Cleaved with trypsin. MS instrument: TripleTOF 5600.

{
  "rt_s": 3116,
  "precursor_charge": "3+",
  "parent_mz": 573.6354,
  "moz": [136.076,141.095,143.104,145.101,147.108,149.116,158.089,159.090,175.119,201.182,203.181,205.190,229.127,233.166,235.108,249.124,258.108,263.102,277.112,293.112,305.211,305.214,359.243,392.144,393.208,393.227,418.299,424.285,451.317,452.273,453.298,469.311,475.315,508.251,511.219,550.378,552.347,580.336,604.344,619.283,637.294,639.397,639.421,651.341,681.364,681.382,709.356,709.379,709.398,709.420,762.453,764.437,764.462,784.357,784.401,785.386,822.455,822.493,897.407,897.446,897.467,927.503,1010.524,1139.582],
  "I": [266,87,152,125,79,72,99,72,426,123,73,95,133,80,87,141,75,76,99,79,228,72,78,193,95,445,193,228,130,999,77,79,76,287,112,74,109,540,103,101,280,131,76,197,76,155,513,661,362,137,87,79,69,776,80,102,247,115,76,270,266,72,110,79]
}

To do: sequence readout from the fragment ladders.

Since the precursor at m/z 573.6354 has charge 3+, its neutral mass is 1717.884 Da.

The y-ion series, read from the C-terminus, with a start of 19.018 (water plus a proton):
y1 175.119: +156.101 = R
y3 393.227: +218.108 = possibly A + F (order not shown)
y4 508.251: +115.024 = D
y5 637.294: +129.043 = E
y6 784.357: +147.063 = F
y7 897.446: +113.089 = L/I
y8 1010.524: +113.078 = L/I
y9 1139.582: +129.058 = E
From: last y ion; to: whole peptide (MH+); difference: 579.31 = possibly M(+15.99) + Q, after taking off the terminal +304.21 (order not shown)

From the N-terminus, the b series, with one proton (1.007) as its origin:
b1 452.273: +451.266 = F with the terminal +304.21
b2 580.336: +128.063 = Q
b3 709.379: +129.043 = E
b4 822.455: +113.076 = L/I

So far the sequence reads [+304.2054]-FQELLFED<gap 218.108>R, with masses in place of the unread parts. Each L may be isoleucine.

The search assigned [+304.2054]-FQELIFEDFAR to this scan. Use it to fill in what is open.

FA accounts for the 218.108 gap (calc. 218.106).
Peptide mass: 1717.898 Da (calculated).

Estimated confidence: 99%
Peaks accounted for: b1 (452.27) | y6 (784.36) | b3 (709.38) | b2 (580.34) | y3 (393.23) | y1 (175.12) | y4 (508.25) | y5 (637.29) | y7 (897.45) | b4 (822.46) | cleaved tag (305.21) | a1 (424.29) | int(FED) (392.14) | a3 (681.38) | y2-NH3 (229.13) | y8 (1010.52) | a2 (552.35) | y5-H2O (619.28) | int(DF-CO) (235.11) | y9 (1139.58) | int(DF) (263.10) | int(QE) (258.11)